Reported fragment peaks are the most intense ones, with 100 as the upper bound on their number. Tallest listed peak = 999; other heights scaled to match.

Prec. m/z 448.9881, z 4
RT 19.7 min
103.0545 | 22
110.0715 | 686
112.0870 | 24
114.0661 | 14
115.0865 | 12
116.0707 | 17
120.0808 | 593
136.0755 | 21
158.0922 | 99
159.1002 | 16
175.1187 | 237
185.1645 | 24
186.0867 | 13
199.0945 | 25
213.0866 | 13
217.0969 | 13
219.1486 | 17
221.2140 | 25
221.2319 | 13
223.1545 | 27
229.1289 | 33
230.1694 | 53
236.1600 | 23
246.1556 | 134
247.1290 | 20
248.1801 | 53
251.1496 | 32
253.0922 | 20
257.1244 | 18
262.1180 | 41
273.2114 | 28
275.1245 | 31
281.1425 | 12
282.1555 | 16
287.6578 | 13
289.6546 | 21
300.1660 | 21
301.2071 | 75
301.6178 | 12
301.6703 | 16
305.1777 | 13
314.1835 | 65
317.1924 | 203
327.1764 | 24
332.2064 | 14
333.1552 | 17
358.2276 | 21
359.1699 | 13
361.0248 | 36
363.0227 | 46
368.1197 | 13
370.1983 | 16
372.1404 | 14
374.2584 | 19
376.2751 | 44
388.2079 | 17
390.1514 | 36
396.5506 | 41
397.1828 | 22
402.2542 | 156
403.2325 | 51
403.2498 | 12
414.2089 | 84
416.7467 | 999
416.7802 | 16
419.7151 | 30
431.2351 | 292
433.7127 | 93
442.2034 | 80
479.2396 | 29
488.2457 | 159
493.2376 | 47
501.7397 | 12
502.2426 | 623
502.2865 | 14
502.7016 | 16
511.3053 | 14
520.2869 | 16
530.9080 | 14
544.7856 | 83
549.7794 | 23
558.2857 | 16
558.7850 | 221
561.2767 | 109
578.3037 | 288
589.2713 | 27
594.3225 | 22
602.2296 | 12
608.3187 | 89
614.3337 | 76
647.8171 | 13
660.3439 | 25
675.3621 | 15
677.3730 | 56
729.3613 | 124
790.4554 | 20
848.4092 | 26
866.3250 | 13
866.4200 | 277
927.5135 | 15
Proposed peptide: [+229.1629]-ATPDDHHIVFNAAR, confident
Modifications: a TMT 6/10/11-plex tag on the N-terminus; Chemical formula: C76[13C]4H122N23[15N]O23; Calculated monoisotopic mass: 1791.9219 Da; Precursor error: +0.8 ppm; Intensity explained: 69%; Bonds covered: 13 of 13; Protein match: Tetratricopeptide repeat protein (DQK91_19970, A0A6P1ZDE5); Residues: 177-190; Species: Oceanidesulfovibrio marinus; Precursor neutral mass: 1791.923 Da; Residues the ladder does not order: none
Peak assignments:
110.0715	immonium H
112.0870	immonium R-NH3
120.0808	immonium F
158.0922	y(1)-NH3+
159.1002	y(3)++
175.1187	y(1)+
186.0867	internal NA
213.0866	internal PD
223.1545	internal HI-CO
229.1289	y(2)-NH3+
230.1694	intact tag
246.1556	y(2)+
247.1290	internal HH-CO
251.1496	internal HI
253.0922	internal DH
257.1244	internal NAA
262.1180	internal FN
273.2114	a(1)+
275.1245	internal HH
281.1425	y(5)-NH3++
289.6546	y(5)++
300.1660	y(3)-NH3+
301.2071	b(1)+
317.1924	y(3)+
333.1552	internal FNA
368.1197	internal DDH
374.2584	a(2)+
388.2079	internal HHI
390.1514	internal DHH
402.2542	b(2)+
414.2089	y(4)-NH3+
431.2351	y(4)+
433.7127	b(6)++
493.2376	b(7)-H2O++
502.2426	b(7)++
549.7794	b(8)-H2O++
558.7850	b(8)++
561.2767	y(5)-NH3+
578.3037	y(5)+
602.2296	internal PDDHH
608.3187	b(9)++
614.3337	b(4)+
647.8171	y(11)++
660.3439	y(6)-NH3+
677.3730	y(6)+
729.3613	b(5)+
790.4554	y(7)+
848.4092	b(6)-H2O+
866.4200	b(6)+
927.5135	y(8)+

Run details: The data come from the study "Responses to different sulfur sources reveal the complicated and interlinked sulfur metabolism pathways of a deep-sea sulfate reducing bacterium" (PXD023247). The sample was sourced from Oceanidesulfovibrio marinus. Sample conditions: run type: fraction series; strain: CS1; material: cells. The protein sample was treated with trypsin for digestion. Precursors were fragmented using HCD; instrument: Q Exactive Plus.